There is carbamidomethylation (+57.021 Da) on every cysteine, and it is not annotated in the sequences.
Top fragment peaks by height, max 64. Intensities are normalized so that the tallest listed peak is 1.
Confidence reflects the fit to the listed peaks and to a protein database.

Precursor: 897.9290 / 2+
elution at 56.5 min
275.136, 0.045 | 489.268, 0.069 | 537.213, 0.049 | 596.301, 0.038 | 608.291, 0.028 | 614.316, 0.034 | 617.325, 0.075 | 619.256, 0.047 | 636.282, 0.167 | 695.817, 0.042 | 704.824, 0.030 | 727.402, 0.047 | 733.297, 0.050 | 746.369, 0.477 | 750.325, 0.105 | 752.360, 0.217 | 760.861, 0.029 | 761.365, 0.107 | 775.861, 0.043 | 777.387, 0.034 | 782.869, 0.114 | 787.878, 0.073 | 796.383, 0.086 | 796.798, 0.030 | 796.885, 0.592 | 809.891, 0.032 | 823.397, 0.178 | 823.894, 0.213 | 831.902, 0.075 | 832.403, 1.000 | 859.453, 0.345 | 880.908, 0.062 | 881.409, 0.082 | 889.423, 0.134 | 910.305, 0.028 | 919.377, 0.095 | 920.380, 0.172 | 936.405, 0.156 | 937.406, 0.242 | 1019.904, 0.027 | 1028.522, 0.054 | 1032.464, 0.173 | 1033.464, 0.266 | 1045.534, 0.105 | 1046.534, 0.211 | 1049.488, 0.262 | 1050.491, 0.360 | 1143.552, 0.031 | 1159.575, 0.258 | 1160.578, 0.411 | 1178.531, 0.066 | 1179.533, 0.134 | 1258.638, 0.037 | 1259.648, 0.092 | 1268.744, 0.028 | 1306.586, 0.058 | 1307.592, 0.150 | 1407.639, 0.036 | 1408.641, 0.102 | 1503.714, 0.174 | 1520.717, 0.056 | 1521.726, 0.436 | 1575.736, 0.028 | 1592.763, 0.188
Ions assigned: 275.14: y3 | 489.27: y5 | 537.21: b4 | 608.29: a5 | 617.33: y6 | 619.26: b5-NH3 | 636.28: b5 | 733.30: b6-NH3 | 746.37: y7 | 750.33: b6 | 859.45: y8 | 889.42: parent-NH3²⁺ | 919.38: b7-NH3 | 936.41: b7 | 1032.46: b8-NH3 | 1045.53: y9 | 1049.49: b8 | 1159.58: y10 | 1178.53: b9 | 1258.64: y11 | 1306.59: b10 | 1407.64: b11 | 1520.72: b12
What it could be:
#1 VCNYVNWIQ(+0.98)QTIAAN - firm, 99%
Modifications: deamidation on Q9; Bonds covered: 9 of 14; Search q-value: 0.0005; From protein: Trypsin (P00761); Residues: 217-231; Protein's organism: Sus scrofa; Neutral mass: 1793.843 Da

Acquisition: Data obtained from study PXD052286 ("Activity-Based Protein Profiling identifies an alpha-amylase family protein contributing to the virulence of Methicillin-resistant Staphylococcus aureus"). Sample organism: Staphylococcus aureus. Live cells labelled with biotinylated probes (2 µM) or DMSO, lysed in RIPA, streptavidin enrichment, on-bead trypsin digestion, C18 cleanup; nanoLC C18 60 min gradient, Orbitrap Exploris 480 DDA Top20; Proteome Discoverer 2.5. Sample conditions: strain: USA300 JE2; material: cells; medium: tryptic soy agar with 100 mM MgCl2; time: 24 h growth; extract: streptavidin enrichment of probe-labelled proteins. The protease here was trypsin. Fragmentation = CID.